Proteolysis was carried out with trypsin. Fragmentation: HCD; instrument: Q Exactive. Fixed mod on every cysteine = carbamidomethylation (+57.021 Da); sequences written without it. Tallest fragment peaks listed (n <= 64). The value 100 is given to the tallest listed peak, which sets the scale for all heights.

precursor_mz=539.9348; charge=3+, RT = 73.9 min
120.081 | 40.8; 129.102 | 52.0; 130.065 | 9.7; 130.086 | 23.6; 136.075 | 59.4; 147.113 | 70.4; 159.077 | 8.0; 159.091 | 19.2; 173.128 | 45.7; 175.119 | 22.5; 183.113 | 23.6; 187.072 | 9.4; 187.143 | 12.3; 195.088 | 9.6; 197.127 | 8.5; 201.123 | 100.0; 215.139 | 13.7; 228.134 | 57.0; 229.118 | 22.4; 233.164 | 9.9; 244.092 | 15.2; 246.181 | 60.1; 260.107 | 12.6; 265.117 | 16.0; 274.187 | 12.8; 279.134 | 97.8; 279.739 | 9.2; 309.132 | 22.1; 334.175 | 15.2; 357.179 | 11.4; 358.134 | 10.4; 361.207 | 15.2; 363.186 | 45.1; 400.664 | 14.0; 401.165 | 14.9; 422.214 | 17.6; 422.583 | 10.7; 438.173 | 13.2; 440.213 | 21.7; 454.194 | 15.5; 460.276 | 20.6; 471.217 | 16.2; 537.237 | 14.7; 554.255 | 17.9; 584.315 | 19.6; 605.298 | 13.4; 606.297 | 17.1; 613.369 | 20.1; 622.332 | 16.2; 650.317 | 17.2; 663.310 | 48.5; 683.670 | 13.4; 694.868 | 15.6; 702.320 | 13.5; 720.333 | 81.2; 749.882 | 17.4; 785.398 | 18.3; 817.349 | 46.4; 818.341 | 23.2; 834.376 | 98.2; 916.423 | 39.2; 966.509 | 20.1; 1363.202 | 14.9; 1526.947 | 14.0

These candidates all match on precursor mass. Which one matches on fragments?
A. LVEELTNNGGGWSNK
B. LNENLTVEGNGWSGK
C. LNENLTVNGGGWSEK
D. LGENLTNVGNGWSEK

Chosen: C (LNENLTVNGGGWSEK). Matching the b and y ions to the spectrum gives 1 for A, 6 for B, 10 for C and 4 for D.

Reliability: confident
Explained peaks: 129.102 is y1-H2O; 130.086 is y1-NH3; 147.113 is y1; 159.091 is Imm-W; 228.134 is b2; 357.179 is b3; 358.134 is internal NEN; 363.186 is y3; 454.194 is b4-NH3; 471.217 is b4; 584.315 is b5; 606.297 is y5; 663.310 is y6; 702.320 is y7-H2O; 720.333 is y7; 817.349 is y8-NH3; 834.376 is y8; 916.423 is y9-NH3